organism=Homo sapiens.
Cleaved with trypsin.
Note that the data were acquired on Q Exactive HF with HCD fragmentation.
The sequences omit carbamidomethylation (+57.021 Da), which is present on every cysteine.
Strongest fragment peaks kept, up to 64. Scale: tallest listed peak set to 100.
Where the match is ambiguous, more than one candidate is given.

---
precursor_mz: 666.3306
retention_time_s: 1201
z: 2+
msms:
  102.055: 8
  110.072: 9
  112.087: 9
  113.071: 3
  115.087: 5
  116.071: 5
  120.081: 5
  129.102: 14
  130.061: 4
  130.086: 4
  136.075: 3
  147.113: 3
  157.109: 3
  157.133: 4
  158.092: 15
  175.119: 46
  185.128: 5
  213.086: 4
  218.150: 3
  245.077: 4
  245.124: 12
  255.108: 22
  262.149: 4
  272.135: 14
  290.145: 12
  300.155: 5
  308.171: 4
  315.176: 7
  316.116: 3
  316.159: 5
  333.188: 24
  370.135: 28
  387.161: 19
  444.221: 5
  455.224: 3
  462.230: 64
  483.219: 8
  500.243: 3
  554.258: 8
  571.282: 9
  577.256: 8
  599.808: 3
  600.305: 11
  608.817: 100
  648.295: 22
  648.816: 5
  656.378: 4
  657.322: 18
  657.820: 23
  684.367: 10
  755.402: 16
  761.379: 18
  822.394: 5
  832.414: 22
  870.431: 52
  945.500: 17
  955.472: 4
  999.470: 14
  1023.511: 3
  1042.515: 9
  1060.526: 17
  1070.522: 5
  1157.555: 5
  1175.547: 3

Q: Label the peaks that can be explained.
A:
175.119 → y(1)
262.149 → y(2)
333.188 → y(3)
462.230 → y(4)
577.256 → y(5)
648.295 → y(6)
761.379 → y(7)
832.414 → y(8)
945.500 → y(9)
1060.526 → y(10)
608.817 → y(11)(2+)
272.135 → b(2)
387.161 → b(3)
500.243 → b(4)
571.282 → b(5)
684.367 → b(6)
755.402 → b(7)
870.431 → b(8)
999.470 → b(9)
157.109 → y(1)-H2O
158.092 → y(1)-NH3
245.124 → y(2)-NH3
315.176 → y(3)-H2O
316.159 → y(3)-NH3
444.221 → y(4)-H2O
1042.515 → y(10)-H2O
599.808 → y(11)-H2O(2+)
600.305 → y(11)-NH3(2+)
255.108 → b(2)-NH3
370.135 → b(3)-NH3
483.219 → b(4)-NH3
554.258 → b(5)-NH3
657.322 → prec-H2O(2+)
657.820 → prec-NH3(2+)
157.133 → LA-CO internal
185.128 → LA internal
245.077 → DE internal
300.155 → DLA internal
316.116 → ADE internal
102.055 → imm. E
112.087 → imm. R-NH3

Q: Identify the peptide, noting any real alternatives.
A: {"DRDLALADEASR": "99%"}

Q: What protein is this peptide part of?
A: NAD-dependent protein deacylase sirtuin-6 (SIRT6, Q8N6T7), residues 194 to 205.

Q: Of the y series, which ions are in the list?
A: y1, y2, y3, y4, y5, y6, y7, y8, y9, y10 and y11.

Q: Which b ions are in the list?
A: b2, b3, b4, b5, b6, b7, b8 and b9.

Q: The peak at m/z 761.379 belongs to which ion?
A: m/z 761.379 is y(7): the last 7 residues (LADEASR), charge 1+.